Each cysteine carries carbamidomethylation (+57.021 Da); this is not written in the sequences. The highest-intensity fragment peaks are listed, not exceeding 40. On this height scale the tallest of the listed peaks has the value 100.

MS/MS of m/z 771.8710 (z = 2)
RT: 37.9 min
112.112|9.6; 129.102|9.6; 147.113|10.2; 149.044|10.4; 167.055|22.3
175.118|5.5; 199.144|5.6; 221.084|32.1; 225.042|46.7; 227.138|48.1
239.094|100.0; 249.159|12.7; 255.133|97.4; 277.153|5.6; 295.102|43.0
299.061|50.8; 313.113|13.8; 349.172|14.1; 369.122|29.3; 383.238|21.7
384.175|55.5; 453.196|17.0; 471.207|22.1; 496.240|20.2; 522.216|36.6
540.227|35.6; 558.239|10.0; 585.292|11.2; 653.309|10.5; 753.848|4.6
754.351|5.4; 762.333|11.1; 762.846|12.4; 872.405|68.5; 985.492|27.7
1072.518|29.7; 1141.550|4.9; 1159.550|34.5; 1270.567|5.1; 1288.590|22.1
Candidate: (+26)-IDESSLTGESDHVK (90%)
Mods: an acetaldehyde adduct on the N-terminus; Monoisotopic mass: 1541.7209 Da; Precursor mass error: +4.2 ppm; Backbone bonds with an ion: 8 of 13; Precursor neutral mass: 1541.727 Da; Order not shown by the fragments: I1-D2, T7-E9, S10-D11, H12-V13
Interpreted peaks:
112.112|9.6 = a1; 129.102|9.6 = y1-H2O; 147.113|10.2 = y1; 149.044|10.4 = ?; 167.055|22.3 = ?
175.118|5.5 = ?; 199.144|5.6 = ?; 221.084|32.1 = ?; 225.042|46.7 = ?; 227.138|48.1 = a2
239.094|100.0 = ?; 249.159|12.7 = ?; 255.133|97.4 = b2; 277.153|5.6 = ?; 295.102|43.0 = ?
299.061|50.8 = ?; 313.113|13.8 = ?; 349.172|14.1 = ?; 369.122|29.3 = ?; 383.238|21.7 = y3
384.175|55.5 = b3; 453.196|17.0 = b4-H2O; 471.207|22.1 = b4; 496.240|20.2 = ?; 522.216|36.6 = ?
540.227|35.6 = b5-H2O; 558.239|10.0 = b5; 585.292|11.2 = y5; 653.309|10.5 = b6-H2O; 753.848|4.6 = ?
754.351|5.4 = b7-H2O; 762.333|11.1 = ?; 762.846|12.4 = ?; 872.405|68.5 = y8; 985.492|27.7 = y9
1072.518|29.7 = y10; 1141.550|4.9 = y11-H2O; 1159.550|34.5 = y11; 1270.567|5.1 = y12-H2O; 1288.590|22.1 = y12

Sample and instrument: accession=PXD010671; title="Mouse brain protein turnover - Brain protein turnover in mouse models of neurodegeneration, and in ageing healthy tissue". Organism: Mus musculus. Conditions of this sample: medium: heavy lysine (13C6-lysine) diet. Proteolysis was carried out with trypsin. Spectra from Q Exactive, fragmentation method HCD.